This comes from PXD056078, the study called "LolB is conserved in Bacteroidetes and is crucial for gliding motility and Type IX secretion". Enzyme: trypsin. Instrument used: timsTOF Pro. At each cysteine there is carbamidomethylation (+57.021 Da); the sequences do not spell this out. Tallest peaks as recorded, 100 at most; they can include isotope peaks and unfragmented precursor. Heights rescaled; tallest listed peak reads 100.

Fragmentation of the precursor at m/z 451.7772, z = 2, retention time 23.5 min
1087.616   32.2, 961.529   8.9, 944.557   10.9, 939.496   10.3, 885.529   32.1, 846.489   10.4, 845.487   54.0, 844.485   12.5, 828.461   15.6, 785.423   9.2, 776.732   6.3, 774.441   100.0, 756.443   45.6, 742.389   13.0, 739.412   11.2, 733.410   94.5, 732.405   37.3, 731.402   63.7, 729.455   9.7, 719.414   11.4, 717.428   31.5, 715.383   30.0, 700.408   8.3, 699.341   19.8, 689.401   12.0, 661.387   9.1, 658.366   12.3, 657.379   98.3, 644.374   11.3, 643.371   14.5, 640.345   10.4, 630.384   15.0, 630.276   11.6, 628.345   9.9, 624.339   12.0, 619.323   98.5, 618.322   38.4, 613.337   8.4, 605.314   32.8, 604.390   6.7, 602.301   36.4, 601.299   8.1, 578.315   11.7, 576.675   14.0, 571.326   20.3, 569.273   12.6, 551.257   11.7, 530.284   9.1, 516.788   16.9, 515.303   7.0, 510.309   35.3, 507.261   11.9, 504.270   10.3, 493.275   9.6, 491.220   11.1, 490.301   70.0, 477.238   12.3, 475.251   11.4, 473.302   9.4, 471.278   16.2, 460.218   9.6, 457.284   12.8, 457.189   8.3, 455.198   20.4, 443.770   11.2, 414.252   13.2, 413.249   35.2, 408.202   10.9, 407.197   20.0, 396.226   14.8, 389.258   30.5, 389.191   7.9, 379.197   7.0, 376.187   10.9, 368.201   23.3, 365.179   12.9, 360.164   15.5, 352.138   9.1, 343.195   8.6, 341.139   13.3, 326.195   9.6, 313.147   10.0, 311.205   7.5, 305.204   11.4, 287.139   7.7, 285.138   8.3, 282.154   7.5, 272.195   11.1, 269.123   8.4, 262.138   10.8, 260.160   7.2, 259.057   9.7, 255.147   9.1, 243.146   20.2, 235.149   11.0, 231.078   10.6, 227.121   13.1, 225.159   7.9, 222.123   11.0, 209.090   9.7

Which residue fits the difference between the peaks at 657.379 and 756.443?
For a gap of 99.064, the match is valine (V), with residue mass 99.068.

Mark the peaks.
490.301 [y4] | 717.428 [y6] | 774.441 [y7] | 413.249 [b4] | 510.309 [b5] | 657.379 [b6] | 756.443 [b7] | 700.408 [y6-NH3] | 282.154 [b3-H2O] | 396.226 [b4-NH3] | 493.275 [b5-NH3] | 640.345 [b6-NH3] | 739.412 [b7-NH3] | 414.252 [b4 13C]

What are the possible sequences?
KGNIPFVK
Confidence: 0.99
Further peaks fit a co-eluting peptide: YVGSVILNDNKK [z=3] - 618.322 [y5] | 731.402 [y6] | 844.485 [y7] | 1087.616 [y10]